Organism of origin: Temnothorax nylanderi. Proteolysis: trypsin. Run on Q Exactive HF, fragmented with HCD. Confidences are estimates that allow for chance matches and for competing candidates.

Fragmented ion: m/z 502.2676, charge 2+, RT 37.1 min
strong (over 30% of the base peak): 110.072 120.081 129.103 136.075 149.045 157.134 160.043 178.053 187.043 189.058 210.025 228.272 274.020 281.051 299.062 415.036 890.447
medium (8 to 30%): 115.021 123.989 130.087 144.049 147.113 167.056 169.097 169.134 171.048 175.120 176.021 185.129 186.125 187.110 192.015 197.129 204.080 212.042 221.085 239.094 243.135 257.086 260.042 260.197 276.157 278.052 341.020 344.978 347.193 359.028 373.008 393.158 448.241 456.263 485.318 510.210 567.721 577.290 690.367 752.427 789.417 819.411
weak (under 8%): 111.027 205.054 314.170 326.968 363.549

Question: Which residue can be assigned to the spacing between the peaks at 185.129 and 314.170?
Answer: The interval measures 129.041 and matches glutamate (E), residue mass 129.043.

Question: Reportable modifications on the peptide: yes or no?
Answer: None.

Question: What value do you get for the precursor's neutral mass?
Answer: Multiplying (m/z − 1.00728) by 2 gives a neutral mass of 1002.521 Da.

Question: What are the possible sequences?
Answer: IAELETAEK (0.99)

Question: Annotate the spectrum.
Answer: 147.113 = y1, 276.157 = y2, 347.193 = y3, 448.241 = y4, 577.290 = y5, 690.367 = y6, 819.411 = y7, 890.447 = y8, 185.129 = b2, 314.170 = b3, 129.103 = y1-H2O, 130.087 = y1-NH3, 157.134 = a2

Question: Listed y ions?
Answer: y1, y2, y3, y4, y5, y6, y7 and y8.